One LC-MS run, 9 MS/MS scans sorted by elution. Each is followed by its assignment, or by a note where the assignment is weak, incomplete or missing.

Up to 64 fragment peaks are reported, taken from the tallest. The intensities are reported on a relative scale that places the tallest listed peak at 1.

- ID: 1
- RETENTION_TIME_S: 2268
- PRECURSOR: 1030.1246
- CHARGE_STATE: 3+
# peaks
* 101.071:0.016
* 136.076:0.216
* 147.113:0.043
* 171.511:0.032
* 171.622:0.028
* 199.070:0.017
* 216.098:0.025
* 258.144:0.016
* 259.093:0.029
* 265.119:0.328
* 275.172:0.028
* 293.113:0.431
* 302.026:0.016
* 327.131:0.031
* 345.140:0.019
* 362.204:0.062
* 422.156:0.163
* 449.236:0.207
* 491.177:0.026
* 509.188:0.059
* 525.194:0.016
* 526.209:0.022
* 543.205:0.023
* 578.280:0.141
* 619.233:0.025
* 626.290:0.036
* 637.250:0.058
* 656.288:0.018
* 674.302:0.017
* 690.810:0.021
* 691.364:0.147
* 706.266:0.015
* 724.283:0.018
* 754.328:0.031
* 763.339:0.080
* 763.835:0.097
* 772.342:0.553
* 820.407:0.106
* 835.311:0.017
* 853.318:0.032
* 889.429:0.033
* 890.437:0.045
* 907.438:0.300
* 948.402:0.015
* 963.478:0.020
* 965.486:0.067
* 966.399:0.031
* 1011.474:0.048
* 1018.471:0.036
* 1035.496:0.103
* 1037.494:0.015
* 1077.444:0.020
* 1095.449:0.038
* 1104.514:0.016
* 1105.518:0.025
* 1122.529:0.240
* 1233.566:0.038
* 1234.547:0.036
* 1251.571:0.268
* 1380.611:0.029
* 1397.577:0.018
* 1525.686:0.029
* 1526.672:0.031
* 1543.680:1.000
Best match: unidentified

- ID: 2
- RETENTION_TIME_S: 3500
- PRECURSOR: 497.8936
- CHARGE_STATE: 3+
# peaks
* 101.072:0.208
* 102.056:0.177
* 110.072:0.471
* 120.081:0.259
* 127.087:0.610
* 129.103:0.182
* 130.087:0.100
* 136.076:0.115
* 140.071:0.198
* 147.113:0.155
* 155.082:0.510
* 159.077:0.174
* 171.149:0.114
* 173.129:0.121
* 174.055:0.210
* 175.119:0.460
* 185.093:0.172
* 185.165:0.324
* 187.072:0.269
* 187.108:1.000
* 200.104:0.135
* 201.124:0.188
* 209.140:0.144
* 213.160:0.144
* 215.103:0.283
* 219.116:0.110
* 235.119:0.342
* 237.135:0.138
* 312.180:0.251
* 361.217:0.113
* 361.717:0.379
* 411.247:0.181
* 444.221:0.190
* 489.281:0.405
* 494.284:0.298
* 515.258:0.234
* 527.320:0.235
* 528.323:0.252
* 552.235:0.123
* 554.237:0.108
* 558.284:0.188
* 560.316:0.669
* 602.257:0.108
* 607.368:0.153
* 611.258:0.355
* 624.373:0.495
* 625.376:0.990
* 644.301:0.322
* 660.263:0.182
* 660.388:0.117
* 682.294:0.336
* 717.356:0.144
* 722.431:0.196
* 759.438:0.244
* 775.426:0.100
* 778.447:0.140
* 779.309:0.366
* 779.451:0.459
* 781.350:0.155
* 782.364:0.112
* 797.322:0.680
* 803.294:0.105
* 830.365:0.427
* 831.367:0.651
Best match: QTSDGNW(+31.99)LM(+15.99)VHR (speculative)
Labelled peaks:
  175.12 y1
  312.18 y2
  411.25 y3
  558.28 y4
  494.28 y4-CH4SO
  607.37 y5-CH4SO
  803.29 b7-H2O
  101.07 a1
  110.07 H immonium

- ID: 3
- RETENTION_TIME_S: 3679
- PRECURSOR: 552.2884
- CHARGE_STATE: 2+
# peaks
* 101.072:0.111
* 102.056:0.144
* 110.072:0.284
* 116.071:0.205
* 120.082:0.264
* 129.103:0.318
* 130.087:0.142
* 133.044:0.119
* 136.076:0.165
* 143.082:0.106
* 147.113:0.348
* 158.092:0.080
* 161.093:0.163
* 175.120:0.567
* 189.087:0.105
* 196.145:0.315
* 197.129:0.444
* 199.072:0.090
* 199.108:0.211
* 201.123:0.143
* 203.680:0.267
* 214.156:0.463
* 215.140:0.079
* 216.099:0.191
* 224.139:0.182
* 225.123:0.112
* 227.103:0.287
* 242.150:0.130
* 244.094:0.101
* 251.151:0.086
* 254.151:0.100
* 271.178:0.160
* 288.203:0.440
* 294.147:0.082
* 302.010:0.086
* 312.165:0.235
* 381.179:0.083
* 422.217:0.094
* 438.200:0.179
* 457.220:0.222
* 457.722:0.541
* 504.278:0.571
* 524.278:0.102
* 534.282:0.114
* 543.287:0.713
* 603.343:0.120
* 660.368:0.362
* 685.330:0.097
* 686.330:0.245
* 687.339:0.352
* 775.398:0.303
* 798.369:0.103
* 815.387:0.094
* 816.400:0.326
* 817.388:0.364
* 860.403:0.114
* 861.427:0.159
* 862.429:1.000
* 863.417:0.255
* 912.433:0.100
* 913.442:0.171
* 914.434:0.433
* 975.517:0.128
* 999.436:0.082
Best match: QLSS(+27.99)GVSEIR (good)
Labelled peaks:
  175.12 y1
  288.20 y2
  504.28 y4
  603.34 y5
  660.37 y6
  775.40 y7
  862.43 y8
  975.52 y9
  242.15 b2
  687.34 b7
  158.09 y1-NH3
  271.18 y2-NH3
  224.14 b2-H2O
  225.12 b2-NH3
  798.37 b8-H2O
  912.43 b9-NH3
  101.07 a1
  214.16 a2
  543.29 precursor-H2O++
  201.12 int. LS
  102.06 E immonium

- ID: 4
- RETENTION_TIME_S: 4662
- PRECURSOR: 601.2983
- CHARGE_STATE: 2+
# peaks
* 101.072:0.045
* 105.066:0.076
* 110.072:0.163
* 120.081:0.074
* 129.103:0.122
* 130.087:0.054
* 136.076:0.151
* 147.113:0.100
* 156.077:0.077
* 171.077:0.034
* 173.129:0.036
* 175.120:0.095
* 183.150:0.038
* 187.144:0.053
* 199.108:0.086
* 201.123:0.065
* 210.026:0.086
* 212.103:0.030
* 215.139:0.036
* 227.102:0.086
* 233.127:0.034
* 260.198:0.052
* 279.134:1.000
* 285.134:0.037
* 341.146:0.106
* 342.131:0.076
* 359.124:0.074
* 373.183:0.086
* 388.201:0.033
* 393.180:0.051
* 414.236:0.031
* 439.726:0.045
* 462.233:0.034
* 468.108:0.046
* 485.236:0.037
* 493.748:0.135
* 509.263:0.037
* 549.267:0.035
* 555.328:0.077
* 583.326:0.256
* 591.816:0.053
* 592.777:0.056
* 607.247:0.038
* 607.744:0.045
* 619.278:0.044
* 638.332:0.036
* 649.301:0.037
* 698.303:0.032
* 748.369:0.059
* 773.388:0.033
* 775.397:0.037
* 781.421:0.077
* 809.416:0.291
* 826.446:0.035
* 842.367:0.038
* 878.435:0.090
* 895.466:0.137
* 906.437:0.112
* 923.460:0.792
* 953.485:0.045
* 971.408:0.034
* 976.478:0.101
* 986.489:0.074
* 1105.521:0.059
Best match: TDRPLPENPY (tentative)
Labelled peaks:
  279.13 y2
  393.18 y3
  619.28 y5
  373.18 b3
  583.33 b5
  809.42 b7
  923.46 b8
  462.23 b8++
  906.44 b8-NH3
  555.33 a5
  781.42 a7
  895.47 a8
  592.78 precursor-NH3++
  199.11 int. PE-CO
  212.10 int. NP
  227.10 int. PE
  341.15 int. PEN
  136.08 Y immonium

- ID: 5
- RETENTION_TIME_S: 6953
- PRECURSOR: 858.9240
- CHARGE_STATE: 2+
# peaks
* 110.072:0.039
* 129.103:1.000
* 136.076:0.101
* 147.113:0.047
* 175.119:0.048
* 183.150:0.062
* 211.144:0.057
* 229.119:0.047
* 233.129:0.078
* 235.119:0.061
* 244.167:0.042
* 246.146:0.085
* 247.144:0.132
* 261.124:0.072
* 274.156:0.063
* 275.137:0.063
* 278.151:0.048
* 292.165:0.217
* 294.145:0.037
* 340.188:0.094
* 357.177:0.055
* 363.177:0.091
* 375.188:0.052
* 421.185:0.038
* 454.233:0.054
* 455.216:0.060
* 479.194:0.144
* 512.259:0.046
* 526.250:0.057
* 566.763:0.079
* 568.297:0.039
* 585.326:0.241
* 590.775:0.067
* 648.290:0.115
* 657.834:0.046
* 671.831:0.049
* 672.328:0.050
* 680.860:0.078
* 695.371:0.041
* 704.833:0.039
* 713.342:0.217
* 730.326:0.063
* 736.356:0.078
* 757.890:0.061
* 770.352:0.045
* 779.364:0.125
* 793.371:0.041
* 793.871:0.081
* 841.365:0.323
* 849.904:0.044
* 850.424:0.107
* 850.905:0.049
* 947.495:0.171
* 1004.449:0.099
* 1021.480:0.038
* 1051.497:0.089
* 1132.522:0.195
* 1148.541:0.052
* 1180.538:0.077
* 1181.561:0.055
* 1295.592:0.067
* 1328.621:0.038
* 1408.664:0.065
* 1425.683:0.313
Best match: KYPYW(+31.99)PHQPIENL (good)
Labelled peaks:
  246.15 y2
  375.19 y3
  585.33 y5
  947.50 y8
  1328.62 y10
  1425.68 y11
  713.34 y11++
  292.17 b2
  770.35 b5
  1004.45 b7
  1132.52 b8
  566.76 b8++
  671.83 b10++
  736.36 b11++
  793.37 b12++
  229.12 y2-NH3
  357.18 y3-H2O
  568.30 y5-NH3
  695.37 y6-H2O
  1148.54 y9-NH3
  1408.66 y11-NH3
  704.83 y11-NH3++
  274.16 b2-H2O
  275.14 b2-NH3
  183.15 int. PI-CO
  211.14 int. PI
  233.13 int. YP-CO
  235.12 int. PH
  261.12 int. YP
  340.19 int. PIE
  363.18 int. PHQ
  454.23 int. PIEN
  479.19 int. PYW(+31.99)
  841.37 int. PYW(+31.99)PHQ
  110.07 H immonium
  136.08 Y immonium
  672.33 b10++ 13C

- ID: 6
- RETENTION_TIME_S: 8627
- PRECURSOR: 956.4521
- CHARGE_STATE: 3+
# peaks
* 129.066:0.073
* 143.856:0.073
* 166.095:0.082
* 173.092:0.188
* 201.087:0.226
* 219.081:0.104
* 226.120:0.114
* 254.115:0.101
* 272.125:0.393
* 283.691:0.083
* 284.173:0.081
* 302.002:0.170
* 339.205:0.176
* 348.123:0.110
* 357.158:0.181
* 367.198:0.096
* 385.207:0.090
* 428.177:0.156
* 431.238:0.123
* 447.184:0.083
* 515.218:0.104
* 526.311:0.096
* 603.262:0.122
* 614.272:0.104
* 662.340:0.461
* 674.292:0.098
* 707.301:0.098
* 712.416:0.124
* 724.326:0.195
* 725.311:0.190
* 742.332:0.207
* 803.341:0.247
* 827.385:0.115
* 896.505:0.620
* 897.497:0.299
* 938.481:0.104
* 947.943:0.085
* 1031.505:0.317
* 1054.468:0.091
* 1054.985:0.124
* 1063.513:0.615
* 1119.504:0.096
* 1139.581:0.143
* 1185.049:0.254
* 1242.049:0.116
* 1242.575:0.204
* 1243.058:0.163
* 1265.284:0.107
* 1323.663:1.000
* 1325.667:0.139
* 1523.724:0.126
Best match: EAALNN(+0.98)QPMQVM(+15.99)AEPSNEPSPALFHK (tentative); else EAALNN(+0.98)QPM(+15.99)QVMAEPSNEPSPALFHK (speculative); else EAALNN(+0.98)QP(+15.99)MQVMAEPSNEPSPALFHK (speculative); else EAALNNQ(+0.98)PM(+15.99)QVMAEPSNEPSPALFHK (speculative)
Labelled peaks for the first candidate:
  284.17 y2
  431.24 y3
  712.42 y6
  896.51 y8
  1139.58 y10
  1323.66 y12
  662.34 y12++
  1523.72 y14
  1063.51 y19++
  1185.05 y21++
  1242.05 y22++
  201.09 b2
  272.13 b3
  385.21 b4
  614.27 b6
  742.33 b7
  526.31 y4-H2O
  827.39 y15-NH3++
  1031.51 y19-CH4SO++
  1054.99 y19-NH3++
  254.12 b3-H2O
  367.20 b4-H2O
  724.33 b7-H2O
  725.31 b7-NH3
  173.09 a2
  219.08 int. M(+15.99)A
  226.12 int. QP
  348.12 int. M(+15.99)AE
  357.16 int. QPM
  428.18 int. EPSN
  603.26 int. PMQVM(+15.99)

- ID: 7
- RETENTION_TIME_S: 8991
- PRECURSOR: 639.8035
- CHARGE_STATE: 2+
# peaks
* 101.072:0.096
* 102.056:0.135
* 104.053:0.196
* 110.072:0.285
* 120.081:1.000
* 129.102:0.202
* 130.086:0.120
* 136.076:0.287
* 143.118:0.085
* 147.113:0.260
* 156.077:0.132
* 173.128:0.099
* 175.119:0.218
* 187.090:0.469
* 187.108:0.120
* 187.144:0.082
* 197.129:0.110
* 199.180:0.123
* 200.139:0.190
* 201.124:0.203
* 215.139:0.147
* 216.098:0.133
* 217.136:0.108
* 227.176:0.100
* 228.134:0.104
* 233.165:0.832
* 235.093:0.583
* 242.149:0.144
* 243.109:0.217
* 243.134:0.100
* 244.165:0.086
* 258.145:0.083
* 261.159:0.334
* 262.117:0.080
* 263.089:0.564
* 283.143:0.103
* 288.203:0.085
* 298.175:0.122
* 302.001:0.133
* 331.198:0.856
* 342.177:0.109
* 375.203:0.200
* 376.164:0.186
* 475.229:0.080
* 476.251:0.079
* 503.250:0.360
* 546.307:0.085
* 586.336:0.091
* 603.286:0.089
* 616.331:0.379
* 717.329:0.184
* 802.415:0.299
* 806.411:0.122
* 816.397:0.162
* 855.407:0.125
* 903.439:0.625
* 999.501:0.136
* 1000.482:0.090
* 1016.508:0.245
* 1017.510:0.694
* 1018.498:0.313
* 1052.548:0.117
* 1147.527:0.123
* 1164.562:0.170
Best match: MMLSVNNFVSH (firm)
Labelled peaks:
  156.08 y1
  243.11 y2
  342.18 y3
  603.29 y5
  717.33 y6
  816.40 y7
  903.44 y8
  1016.51 y9
  263.09 b2
  999.50 y9-NH3
  1018.50 b9-H2O
  235.09 a2
  376.16 int. NNF
  475.23 int. VNNF
  104.05 M immonium
  110.07 H immonium
  120.08 F immonium

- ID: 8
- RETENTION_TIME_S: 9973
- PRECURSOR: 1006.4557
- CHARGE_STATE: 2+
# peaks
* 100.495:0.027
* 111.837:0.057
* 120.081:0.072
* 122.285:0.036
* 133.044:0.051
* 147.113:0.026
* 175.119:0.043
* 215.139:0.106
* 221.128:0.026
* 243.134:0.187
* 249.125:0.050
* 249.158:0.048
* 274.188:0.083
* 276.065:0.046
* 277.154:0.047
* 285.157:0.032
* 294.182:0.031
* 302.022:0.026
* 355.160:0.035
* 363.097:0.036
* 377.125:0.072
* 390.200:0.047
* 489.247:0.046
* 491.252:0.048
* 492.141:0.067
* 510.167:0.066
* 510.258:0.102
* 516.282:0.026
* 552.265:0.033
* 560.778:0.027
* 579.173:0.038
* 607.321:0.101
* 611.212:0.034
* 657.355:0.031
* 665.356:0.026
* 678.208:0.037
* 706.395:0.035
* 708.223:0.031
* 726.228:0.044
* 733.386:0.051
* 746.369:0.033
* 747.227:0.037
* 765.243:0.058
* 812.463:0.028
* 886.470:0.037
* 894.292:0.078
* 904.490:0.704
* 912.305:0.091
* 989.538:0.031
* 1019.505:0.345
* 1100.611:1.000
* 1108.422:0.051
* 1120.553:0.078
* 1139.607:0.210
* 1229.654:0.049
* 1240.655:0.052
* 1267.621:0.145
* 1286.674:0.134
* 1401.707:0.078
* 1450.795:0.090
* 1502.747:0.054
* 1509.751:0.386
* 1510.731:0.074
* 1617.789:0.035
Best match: FSC(+57.02)DTDGEPVPTVTW(+31.99)LR (good)
Labelled peaks:
  175.12 y1
  607.32 y4
  706.40 y5
  904.49 y7
  1100.61 y9
  1229.65 y10
  1286.67 y11
  1401.71 y12
  1502.75 y13
  1617.79 y14
  510.17 b4
  611.21 b5
  912.31 b8
  1108.42 b10
  489.25 y3-NH3
  886.47 y7-H2O
  377.13 b3-H2O
  708.22 b6-H2O
  765.24 b7-H2O
  894.29 b8-H2O
  276.07 int. C(+57.02)D
  294.18 int. PVP
  363.10 int. SC(+57.02)D
  492.14 int. C(+57.02)DTD
  120.08 F immonium
  133.04 C(cam) immonium

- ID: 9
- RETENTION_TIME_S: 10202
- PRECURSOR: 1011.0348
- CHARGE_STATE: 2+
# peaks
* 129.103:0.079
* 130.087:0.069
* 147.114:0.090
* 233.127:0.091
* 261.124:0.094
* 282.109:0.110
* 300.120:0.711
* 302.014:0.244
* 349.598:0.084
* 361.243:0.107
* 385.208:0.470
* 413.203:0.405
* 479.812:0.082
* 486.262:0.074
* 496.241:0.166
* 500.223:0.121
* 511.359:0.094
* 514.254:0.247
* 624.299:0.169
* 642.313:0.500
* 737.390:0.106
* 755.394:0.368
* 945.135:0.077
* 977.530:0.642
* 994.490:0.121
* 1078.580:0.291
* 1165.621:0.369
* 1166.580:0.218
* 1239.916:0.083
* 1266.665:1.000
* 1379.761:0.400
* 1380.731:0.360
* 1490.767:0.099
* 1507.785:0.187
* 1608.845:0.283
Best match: PSDITQITSTPTSSMLTIK (good)
Labelled peaks:
  147.11 y1
  361.24 y3
  977.53 y9
  1078.58 y10
  1165.62 y11
  1266.67 y12
  1379.76 y13
  1507.79 y14
  1608.85 y15
  300.12 b3
  413.20 b4
  514.25 b5
  642.31 b6
  755.39 b7
  129.10 y1-H2O
  130.09 y1-NH3
  1490.77 y14-NH3
  282.11 b3-H2O
  496.24 b5-H2O
  624.30 b6-H2O
  737.39 b7-H2O
  385.21 a4

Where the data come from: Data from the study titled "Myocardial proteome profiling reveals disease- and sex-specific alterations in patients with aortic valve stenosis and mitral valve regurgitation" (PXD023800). The material is from Homo sapiens. Experimental condition: run type: pooled QC; method: Q Exactive HF-X, label-free data-dependent acquisition, unfractionated. Protease for the digest: trypsin. Fragmentation technique: HCD.